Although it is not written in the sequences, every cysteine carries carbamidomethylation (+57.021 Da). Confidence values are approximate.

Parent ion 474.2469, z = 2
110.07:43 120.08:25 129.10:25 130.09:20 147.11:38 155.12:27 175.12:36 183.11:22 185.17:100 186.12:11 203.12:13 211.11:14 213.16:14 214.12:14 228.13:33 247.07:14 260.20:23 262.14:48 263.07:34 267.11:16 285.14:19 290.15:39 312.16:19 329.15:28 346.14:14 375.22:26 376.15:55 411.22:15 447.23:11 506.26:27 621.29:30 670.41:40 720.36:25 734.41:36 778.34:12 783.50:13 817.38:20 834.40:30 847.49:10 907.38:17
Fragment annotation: y1 (147.11); y2 (262.14); y3 (375.22); y4 (506.26); y5 (621.29); y6 (720.36); y7 (834.40); b2 (228.13); y1-H2O (129.10); y1-NH3 (130.09); y7-NH3 (817.38); b2-NH3 (211.11); internal NVD (329.15); internal VDM (346.14)
Peptide call: INVDMLDK (99%)
Mass error: -0.1 ppm
Share of listed intensity explained: 36%
Observed mass: 946.479 Da

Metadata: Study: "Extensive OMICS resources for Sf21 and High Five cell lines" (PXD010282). Species listed for the study: Spodoptera frugiperda and Trichoplusia ni. Experimental condition: strain: Sf21; material: cells; extract: tryptic peptides, high pH reversed-phase prefractionated; method: MaxQuant Andromeda peak list, HCD FTMS. Proteolysis was carried out with trypsin. Charge deconvolution was applied to those fragments whose charge was readable.